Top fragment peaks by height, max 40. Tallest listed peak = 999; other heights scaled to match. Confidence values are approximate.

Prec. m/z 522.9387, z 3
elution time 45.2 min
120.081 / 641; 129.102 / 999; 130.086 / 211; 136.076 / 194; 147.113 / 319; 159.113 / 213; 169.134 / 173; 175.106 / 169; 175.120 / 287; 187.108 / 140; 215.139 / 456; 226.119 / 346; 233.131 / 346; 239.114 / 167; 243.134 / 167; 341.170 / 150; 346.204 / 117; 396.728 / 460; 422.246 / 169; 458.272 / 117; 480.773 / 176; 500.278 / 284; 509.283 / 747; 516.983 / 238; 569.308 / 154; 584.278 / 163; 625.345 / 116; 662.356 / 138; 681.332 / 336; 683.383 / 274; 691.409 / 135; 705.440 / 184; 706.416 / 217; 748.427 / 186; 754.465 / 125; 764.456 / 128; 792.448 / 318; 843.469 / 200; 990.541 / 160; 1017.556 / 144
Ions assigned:
175.106 y2
346.204 b7 2+
792.448 b8
396.728 b8 2+
480.773 b10 2+
1017.556 b11
509.283 b11 2+
500.278 b11-H2O 2+
764.456 a8
226.119 int(PAG)
136.076 Imm-Y
Best match: RLGGIGHTPAGPYDGV
P(correct): 90%
Mods: none
Monoisotopic mass: 1565.7950 Da
Error: -0.5 ppm
Matched intensity: 30%
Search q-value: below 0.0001
Protein match: Tigger transposable element-derived protein 5 (TIGD5, Q53EQ6)
Organism: Homo sapiens
Precursor neutral mass: 1565.794 Da

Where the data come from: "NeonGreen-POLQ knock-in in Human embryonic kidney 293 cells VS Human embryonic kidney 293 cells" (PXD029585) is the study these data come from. The sample was obtained from Homo sapiens. Sample details: strain: HEK-293T; material: nuclear extract; extract: mNeonGreen-Trap immunoprecipitation. The protease used was trypsin. The spectra come from Orbitrap Exploris 480, and fragmentation was by HCD.